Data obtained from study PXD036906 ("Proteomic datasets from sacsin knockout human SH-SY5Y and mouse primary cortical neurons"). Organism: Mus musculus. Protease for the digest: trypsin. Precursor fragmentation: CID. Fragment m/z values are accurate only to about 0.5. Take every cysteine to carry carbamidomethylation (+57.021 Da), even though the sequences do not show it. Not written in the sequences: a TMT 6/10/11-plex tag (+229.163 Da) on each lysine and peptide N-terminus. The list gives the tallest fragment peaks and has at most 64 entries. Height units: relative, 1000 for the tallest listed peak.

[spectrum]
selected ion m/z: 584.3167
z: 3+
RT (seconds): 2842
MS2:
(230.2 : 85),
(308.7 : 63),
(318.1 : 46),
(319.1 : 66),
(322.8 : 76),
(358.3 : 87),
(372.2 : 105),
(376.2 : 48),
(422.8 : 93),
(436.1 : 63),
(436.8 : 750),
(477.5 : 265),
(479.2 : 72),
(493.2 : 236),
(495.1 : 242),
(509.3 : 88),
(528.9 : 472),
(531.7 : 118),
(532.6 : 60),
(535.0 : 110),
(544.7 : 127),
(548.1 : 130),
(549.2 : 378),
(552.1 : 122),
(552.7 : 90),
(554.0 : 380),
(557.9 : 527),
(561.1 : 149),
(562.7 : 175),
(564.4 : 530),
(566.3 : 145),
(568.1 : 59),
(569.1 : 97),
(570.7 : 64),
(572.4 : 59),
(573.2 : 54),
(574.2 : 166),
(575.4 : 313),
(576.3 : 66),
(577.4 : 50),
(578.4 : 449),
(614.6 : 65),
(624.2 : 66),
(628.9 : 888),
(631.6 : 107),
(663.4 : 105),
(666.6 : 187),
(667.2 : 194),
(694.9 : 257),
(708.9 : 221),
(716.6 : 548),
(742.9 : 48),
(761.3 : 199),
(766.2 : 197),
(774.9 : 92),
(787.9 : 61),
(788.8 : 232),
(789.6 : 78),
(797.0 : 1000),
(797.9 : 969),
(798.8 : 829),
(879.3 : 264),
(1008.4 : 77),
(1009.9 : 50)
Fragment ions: y2-NH3 (318.1), b2^2 (322.8), b3^2 (372.2), b4^2 (436.8), b5^2 (493.2), y3 (495.1), b6^2 (528.9), y9^2 (554.0), b7^2 (564.4), precursor-H2O^3 (578.4), y4 (624.2), b8^2 (628.9), b9^2 (708.9), y6 (766.2), b10^2 (788.8), y7 (879.3), y8 (1008.4)
Rank 1: GKVELAAECCR
Certainty: almost certain, 99%
Modified residues: only the fixed ones | Chemical formula: C67[13C]8H129N19[15N]2O22S2 | Monoisotopic mass: 1749.9272 Da | Precursor error: +0.6 ppm | Matched intensity: 37% | Cleavages seen: 9 of 10 | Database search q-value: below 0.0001 | Protein: Rho guanine nucleotide exchange factor 1 (Arhgef1, Q61210) | Position in protein: 585-595 | Neutral mass: 1749.928 Da | Residues the ladder does not order: G1-K2